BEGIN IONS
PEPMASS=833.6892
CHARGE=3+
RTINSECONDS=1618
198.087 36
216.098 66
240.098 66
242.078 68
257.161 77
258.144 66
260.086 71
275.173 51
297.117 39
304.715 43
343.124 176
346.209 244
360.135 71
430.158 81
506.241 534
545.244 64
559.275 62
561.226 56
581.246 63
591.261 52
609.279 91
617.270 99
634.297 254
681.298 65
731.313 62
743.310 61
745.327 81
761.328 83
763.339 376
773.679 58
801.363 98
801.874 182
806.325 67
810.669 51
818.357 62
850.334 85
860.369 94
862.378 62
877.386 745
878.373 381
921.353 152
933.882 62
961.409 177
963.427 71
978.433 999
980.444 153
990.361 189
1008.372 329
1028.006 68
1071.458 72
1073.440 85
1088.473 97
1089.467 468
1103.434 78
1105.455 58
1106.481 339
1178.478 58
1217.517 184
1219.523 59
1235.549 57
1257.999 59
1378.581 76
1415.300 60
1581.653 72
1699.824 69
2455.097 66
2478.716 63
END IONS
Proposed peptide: (+43.01)-DTTSDKDDSLGSQQTNEQC(+57.02)AQK (firm)
Intensity explained: 72% | Bonds covered: 14 of 21 | From protein: Nuclear autoantigen Sp-100 (SP100, P23497)
Peak labels: 978.43 y8 | 877.39 y7 | 506.24 y4 | 1089.47 y9-NH3 | 763.34 y6 | 1106.48 y9 | 1008.37 b9 | 634.30 y5 | 346.21 y3 | 990.36 b9-H2O | 1217.52 y10-NH3 | 961.41 y8-NH3 | 343.12 b3-H2O | 921.35 b8 | 617.27 y5-NH3 | 1088.47 y9-H2O | 860.37 y7-NH3 | 761.33 b14^2 | 430.16 b4-H2O | 745.33 y6-H2O | 1103.43 b10-H2O | 257.16 y2-H2O | 1378.58 y12 | 260.09 b2 | 360.14 QC(+57.02)A internal | 242.08 b2-H2O | 806.33 b7 | 216.10 SQ internal | 258.14 y2-NH3 | 681.30 y12-NH3^2 | 545.24 y9-NH3^2 | 1178.48 b11 | 561.23 b10^2 | 275.17 y2 | 198.09 SQ-H2O internal

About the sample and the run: This sample is of Homo sapiens origin. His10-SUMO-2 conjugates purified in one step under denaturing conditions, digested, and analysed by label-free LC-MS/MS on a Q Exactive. The sample: strain: U2OS; treatment: untreated; time: 0 h; extract: His10-SUMO-2 conjugate purification (denaturing). Enzymatic digestion was performed using trypsin. For these spectra the fragmentation method was HCD.